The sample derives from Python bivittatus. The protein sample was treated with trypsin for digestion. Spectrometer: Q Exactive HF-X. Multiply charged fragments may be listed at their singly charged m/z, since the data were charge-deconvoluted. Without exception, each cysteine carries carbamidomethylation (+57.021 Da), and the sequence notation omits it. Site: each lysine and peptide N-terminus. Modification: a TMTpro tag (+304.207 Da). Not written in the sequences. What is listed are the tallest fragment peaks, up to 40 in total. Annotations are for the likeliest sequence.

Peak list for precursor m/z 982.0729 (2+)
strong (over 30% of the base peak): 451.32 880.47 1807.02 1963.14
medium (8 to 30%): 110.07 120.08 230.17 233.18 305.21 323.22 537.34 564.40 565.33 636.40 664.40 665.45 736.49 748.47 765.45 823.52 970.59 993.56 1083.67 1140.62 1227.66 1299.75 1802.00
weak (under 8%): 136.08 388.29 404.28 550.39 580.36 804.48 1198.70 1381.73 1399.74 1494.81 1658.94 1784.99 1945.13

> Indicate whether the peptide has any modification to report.
No modification to report.

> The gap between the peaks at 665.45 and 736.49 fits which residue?
Delta = 71.04; match: alanine (A) (residue mass 71.04).

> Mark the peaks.
1963.14 is prec, 451.32 is y1, 880.47 is b5, 664.40 is b3, 305.21 is whole tag, 565.33 is b2, 993.56 is b6, 823.52 is y5, 1140.62 is b7, 564.40 is y2, 1299.75 is y9, 665.45 is y3, 1083.67 is y7, 970.59 is y6, 736.49 is y4, 765.45 is b4, 636.40 is a3, 120.08 is immonium F, 1227.66 is b8, 537.34 is a2, 1494.81 is b11-H2O, 1198.70 is y8, 1399.74 is b10, 136.08 is immonium Y, 1381.73 is b10-H2O

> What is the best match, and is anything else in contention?
PYVTDLFSATLK (confidence 0.99)

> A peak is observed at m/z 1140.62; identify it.
m/z 1140.62 is due to b7, that is, the first 7 residues (PYVTDLF), charge 1+.

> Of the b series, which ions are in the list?
b2, b3, b4, b5, b6, b7, b8 and b10.

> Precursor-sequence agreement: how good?
Theory gives m/z 982.0734; the error is then -0.5 ppm.

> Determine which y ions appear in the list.
y1, y2, y3, y4, y5, y6, y7, y8 and y9.